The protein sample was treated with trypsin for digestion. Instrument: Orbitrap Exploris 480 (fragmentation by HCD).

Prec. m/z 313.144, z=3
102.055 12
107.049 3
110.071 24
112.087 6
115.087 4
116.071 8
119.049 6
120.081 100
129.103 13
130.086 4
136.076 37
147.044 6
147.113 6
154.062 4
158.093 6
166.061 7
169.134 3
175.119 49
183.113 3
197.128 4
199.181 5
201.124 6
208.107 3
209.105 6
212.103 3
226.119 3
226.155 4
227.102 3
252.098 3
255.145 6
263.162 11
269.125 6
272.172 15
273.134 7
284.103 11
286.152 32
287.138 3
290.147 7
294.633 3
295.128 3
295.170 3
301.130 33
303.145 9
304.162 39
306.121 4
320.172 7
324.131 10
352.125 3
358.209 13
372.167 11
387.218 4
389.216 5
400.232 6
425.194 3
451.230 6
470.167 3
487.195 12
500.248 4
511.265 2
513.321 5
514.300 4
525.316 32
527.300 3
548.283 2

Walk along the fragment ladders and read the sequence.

The precursor has m/z 313.144 and charge 3+, which gives a neutral mass of 936.410 Da.

y series | from C-terminus | start H2O + H+ (19.018):
y1 175.119: +156.101 = R
y2 304.162: +129.043 = E
y3 451.230: +147.068 = F
From: last y ion; to: whole peptide (MH+); difference: 486.19 = residues not identified by this step

For the b series, read from the N-terminus and start from a proton (1.007):
b2 301.130: +300.123 = a gap that fits H + Y, or N + W (order open)
b3 372.167: +71.037 = A
b4 487.195: +115.028 = D
End of the b ladder to MH+ - H2O: 432.21 = residues not identified by this step

Combined: [gap 300.123]ADFER. These steps give only the mass of each gap.

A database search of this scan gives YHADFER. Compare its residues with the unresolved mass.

300.123: YH, 300.122 by calculation
Its calculated mass is 936.409 Da, and the precursor gives 936.410.

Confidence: high
Fragment assignments:
mz,ion
120.08,immonium F
175.12,y1
304.16,y2
136.08,immonium Y
301.13,b2
286.15,y2-H2O
110.07,immonium H
487.20,b4
102.06,immonium E
372.17,b3
324.13,int(HAD)
273.13,a2
451.23,y3
158.09,y1-NH3
209.11,int(HA)
112.09,immonium R-NH3
226.12,y3++
287.14,y2-NH3